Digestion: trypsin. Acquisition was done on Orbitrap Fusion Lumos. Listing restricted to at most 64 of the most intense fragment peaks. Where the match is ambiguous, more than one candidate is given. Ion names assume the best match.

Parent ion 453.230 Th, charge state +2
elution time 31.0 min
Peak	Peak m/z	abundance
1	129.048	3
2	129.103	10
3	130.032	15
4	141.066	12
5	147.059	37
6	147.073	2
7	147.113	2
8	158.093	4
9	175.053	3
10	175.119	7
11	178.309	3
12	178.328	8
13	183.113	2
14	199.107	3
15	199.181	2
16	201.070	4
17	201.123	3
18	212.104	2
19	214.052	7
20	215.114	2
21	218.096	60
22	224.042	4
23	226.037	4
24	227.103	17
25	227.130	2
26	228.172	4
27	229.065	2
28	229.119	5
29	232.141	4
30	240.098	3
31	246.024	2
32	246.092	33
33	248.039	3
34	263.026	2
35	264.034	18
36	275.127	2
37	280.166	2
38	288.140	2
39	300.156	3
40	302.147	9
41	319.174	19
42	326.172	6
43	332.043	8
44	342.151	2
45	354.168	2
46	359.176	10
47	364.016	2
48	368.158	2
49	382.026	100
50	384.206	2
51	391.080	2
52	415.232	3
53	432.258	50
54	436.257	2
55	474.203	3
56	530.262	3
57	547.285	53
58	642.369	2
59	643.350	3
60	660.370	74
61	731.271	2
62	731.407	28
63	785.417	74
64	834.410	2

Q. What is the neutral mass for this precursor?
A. From (m/z − 1.00728) × 2 we get 904.445 Da.

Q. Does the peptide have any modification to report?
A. Yes, it is modified: propionamide on C1.

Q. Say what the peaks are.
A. 175.119 y(1) | 232.141 y(2) | 319.174 y(3) | 432.258 y(4) | 547.285 y(5) | 660.370 y(6) | 731.407 y(7) | 246.092 b(2) | 359.176 b(3) | 474.203 b(4) | 158.093 y(1)-NH3 | 215.114 y(2)-NH3 | 302.147 y(3)-NH3 | 415.232 y(4)-NH3 | 530.262 y(5)-NH3 | 147.059 a(1) | 218.096 a(2) | 183.113 internal IS-H2O | 201.123 internal IS | 229.119 internal LD | 300.156 internal ALD

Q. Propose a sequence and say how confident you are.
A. C[Propionamide]ALDISGR [0.99]